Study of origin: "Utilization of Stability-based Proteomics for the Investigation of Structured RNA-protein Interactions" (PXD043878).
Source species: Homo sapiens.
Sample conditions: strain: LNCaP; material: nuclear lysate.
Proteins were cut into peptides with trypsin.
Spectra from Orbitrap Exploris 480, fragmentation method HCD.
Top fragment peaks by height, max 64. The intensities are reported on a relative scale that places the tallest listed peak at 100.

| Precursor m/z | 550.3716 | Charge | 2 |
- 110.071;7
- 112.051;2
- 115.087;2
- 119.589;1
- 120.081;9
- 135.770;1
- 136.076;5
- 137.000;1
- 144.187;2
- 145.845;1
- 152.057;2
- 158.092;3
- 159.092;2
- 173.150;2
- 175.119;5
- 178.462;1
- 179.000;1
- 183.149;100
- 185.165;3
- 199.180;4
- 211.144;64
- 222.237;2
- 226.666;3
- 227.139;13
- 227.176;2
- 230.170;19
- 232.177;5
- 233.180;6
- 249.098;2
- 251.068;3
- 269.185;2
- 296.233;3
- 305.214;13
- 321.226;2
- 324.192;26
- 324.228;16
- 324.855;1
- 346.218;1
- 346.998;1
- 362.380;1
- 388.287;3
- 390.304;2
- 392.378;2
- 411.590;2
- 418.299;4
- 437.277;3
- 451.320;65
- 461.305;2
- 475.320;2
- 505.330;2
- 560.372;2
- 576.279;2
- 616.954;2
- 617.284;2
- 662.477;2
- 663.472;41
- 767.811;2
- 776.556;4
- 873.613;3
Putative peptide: [Acetyl]-ALPIIVK[TMTpro]
Match probability: 0.95
Mods: acetylation on the N-terminus and a TMTpro tag on K7
Calculated monoisotopic mass: 1098.7337 Da
Mass error: -4.6 ppm
Intensity explained: 38%
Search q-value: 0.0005
Protein: Ubiquitin-like domain-containing CTD phosphatase 1 (UBLCP1, Q8WVY7)
Protein positions: 2-8
Fragment ions:
- 110.071;7 [n/a]
- 112.051;2 [n/a]
- 115.087;2 [n/a]
- 119.589;1 [n/a]
- 120.081;9 [n/a]
- 135.770;1 [n/a]
- 136.076;5 [n/a]
- 137.000;1 [n/a]
- 144.187;2 [n/a]
- 145.845;1 [n/a]
- 152.057;2 [n/a]
- 158.092;3 [n/a]
- 159.092;2 [n/a]
- 173.150;2 [n/a]
- 175.119;5 [n/a]
- 178.462;1 [n/a]
- 179.000;1 [n/a]
- 183.149;100 [n/a]
- 185.165;3 [n/a]
- 199.180;4 [n/a]
- 211.144;64 [n/a]
- 222.237;2 [n/a]
- 226.666;3 [n/a]
- 227.139;13 [b2]
- 227.176;2 [n/a]
- 230.170;19 [n/a]
- 232.177;5 [n/a]
- 233.180;6 [n/a]
- 249.098;2 [n/a]
- 251.068;3 [n/a]
- 269.185;2 [n/a]
- 296.233;3 [n/a]
- 305.214;13 [tag ion]
- 321.226;2 [n/a]
- 324.192;26 [b3]
- 324.228;16 [internal LPI]
- 324.855;1 [n/a]
- 346.218;1 [n/a]
- 346.998;1 [n/a]
- 362.380;1 [n/a]
- 388.287;3 [n/a]
- 390.304;2 [n/a]
- 392.378;2 [n/a]
- 411.590;2 [n/a]
- 418.299;4 [n/a]
- 437.277;3 [b4]
- 451.320;65 [y1]
- 461.305;2 [n/a]
- 475.320;2 [n/a]
- 505.330;2 [n/a]
- 560.372;2 [n/a]
- 576.279;2 [n/a]
- 616.954;2 [n/a]
- 617.284;2 [n/a]
- 662.477;2 [n/a]
- 663.472;41 [y3]
- 767.811;2 [n/a]
- 776.556;4 [y4]
- 873.613;3 [y5]